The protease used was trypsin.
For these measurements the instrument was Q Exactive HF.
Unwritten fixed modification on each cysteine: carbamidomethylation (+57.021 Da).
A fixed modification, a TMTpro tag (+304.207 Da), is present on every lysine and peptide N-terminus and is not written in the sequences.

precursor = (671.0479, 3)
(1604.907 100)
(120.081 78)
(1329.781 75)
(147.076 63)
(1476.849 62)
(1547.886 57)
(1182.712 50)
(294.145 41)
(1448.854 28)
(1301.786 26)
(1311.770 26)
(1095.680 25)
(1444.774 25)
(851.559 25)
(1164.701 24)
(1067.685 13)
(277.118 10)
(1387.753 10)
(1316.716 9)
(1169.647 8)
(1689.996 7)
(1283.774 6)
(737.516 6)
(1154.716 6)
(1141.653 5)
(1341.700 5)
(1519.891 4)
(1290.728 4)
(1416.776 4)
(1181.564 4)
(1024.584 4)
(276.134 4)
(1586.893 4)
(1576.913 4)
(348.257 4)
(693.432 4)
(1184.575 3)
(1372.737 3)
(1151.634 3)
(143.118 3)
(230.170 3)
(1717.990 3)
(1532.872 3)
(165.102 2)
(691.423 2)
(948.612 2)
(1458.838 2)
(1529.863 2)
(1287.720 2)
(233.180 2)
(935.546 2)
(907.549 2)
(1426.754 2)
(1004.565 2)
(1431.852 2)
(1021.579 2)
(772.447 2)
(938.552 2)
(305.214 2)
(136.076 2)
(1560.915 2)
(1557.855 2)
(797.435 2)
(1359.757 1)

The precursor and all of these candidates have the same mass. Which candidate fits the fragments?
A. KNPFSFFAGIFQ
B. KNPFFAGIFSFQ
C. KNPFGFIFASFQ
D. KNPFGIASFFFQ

Choice A, KNPFSFFAGIFQ.

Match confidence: high, 99%
Labelled peaks:
- 120.081: Imm-F
- 147.076: y1
- 276.134: y2-H2O
- 277.118: y2-NH3
- 294.145: y2
- 305.214: cleaved tag
- 737.516: b1
- 851.559: b2
- 948.612: b3
- 1067.685: a4
- 1095.680: b4
- 1154.716: a5
- 1164.701: b5-H2O
- 1182.712: b5
- 1301.786: a6
- 1311.770: b6-H2O
- 1329.781: b6
- 1448.854: a7
- 1458.838: b7-H2O
- 1476.849: b7
- 1519.891: a8
- 1529.863: b8-H2O
- 1547.886: b8
- 1576.913: a9
- 1586.893: b9-H2O
- 1604.907: b9
- 1689.996: a10
- 1717.990: b10